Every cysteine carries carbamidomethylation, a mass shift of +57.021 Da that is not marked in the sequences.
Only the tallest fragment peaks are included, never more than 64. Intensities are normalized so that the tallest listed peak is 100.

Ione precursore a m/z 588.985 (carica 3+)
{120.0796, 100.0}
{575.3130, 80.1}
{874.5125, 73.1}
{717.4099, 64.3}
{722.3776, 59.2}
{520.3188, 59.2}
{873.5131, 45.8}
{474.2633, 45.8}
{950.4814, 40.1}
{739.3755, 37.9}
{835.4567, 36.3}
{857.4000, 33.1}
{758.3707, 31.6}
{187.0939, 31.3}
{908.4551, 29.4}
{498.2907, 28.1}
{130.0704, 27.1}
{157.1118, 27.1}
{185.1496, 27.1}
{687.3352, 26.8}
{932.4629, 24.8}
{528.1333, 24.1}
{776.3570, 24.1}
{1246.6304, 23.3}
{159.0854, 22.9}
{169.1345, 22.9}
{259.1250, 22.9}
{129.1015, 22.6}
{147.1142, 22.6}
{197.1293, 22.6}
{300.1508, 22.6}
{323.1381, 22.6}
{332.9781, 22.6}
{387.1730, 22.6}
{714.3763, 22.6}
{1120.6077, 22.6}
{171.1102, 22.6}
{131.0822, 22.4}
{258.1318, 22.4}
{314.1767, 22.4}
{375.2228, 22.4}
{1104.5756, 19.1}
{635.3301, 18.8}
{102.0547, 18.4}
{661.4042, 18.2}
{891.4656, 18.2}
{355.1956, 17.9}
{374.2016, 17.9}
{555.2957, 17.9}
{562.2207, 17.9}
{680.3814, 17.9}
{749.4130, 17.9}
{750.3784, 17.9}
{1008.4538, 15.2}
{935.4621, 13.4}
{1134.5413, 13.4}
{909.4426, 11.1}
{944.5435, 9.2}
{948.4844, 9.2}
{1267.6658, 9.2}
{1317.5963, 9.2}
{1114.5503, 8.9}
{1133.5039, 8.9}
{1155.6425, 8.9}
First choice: LADVVLGFDSLDPYLK (strong)
Elemental formula: C83H129N17O25
Monoisotopic mass: 1763.9346 Da
Intensity explained: 22%
Bonds covered: 7 of 15
Order not shown by the fragments: L1-D3, L6-F8, S10-L11, P13-L15
Peak labels: Imm-F = 120.0796, y1-18 = 129.1015, y1 = 147.1142, b3 = 300.1508, b5 = 498.2907, y4 = 520.3188, y5 = 635.3301, y7 = 835.4567, y8-18 = 932.4629, y8 = 950.4814, y11 = 1267.6658

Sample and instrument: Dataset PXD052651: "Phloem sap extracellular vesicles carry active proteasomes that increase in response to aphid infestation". The sample was taken from Cucumis melo var. momordica. Sample conditions: material: phloem sap extracellular vesicles. The digesting enzyme was trypsin. Instrument | TripleTOF 5600.